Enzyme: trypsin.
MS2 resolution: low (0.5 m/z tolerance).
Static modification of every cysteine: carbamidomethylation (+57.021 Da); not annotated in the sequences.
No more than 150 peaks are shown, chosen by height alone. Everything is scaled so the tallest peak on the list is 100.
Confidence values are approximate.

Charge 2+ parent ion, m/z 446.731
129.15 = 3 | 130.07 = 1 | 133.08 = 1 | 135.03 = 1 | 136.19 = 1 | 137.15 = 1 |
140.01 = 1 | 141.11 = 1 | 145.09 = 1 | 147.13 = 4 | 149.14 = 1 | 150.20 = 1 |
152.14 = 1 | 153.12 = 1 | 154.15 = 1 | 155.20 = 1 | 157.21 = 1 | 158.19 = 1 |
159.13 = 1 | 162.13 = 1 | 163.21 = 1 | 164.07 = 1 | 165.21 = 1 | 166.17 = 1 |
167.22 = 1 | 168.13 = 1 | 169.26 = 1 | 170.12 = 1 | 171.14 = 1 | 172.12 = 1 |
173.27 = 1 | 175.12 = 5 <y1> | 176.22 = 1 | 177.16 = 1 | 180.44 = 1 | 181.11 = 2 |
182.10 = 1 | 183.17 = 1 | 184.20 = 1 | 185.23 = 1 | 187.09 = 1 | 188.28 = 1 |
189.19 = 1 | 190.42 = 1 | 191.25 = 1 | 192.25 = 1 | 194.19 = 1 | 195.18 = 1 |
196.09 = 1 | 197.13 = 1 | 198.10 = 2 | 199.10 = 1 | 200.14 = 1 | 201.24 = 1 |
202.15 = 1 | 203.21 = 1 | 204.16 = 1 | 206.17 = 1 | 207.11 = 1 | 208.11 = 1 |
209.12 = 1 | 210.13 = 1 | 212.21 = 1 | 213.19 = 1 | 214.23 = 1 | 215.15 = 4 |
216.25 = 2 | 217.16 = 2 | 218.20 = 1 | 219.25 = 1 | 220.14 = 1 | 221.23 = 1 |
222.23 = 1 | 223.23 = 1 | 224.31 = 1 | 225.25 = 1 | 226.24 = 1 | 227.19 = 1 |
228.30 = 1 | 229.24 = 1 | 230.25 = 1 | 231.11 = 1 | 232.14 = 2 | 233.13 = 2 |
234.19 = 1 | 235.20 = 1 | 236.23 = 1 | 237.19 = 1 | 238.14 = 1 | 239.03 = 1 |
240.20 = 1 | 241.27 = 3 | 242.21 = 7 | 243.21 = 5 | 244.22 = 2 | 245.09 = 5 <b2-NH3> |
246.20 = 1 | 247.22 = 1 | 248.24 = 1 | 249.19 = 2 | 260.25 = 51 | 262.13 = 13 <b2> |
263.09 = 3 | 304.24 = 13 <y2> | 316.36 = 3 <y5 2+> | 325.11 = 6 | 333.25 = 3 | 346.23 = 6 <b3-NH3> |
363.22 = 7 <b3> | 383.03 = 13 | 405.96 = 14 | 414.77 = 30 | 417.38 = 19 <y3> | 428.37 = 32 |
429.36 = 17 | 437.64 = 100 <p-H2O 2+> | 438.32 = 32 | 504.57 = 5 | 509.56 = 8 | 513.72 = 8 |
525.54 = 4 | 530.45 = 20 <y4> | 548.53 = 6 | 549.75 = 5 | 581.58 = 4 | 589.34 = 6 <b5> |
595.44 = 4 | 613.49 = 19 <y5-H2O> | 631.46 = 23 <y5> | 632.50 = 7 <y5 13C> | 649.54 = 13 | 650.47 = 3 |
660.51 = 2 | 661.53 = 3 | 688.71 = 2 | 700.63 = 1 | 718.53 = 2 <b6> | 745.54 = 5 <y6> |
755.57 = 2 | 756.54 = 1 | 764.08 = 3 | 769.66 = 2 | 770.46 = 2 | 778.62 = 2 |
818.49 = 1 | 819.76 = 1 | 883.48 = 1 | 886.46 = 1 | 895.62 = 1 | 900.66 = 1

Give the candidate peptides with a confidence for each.
- M[Oxidation]NTLIER (confidence 99%)

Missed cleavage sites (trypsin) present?
No missed cleavages.

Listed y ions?
y1, y2, y3, y4, y5 and y6.

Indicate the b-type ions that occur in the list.
b2, b3, b5 and b6.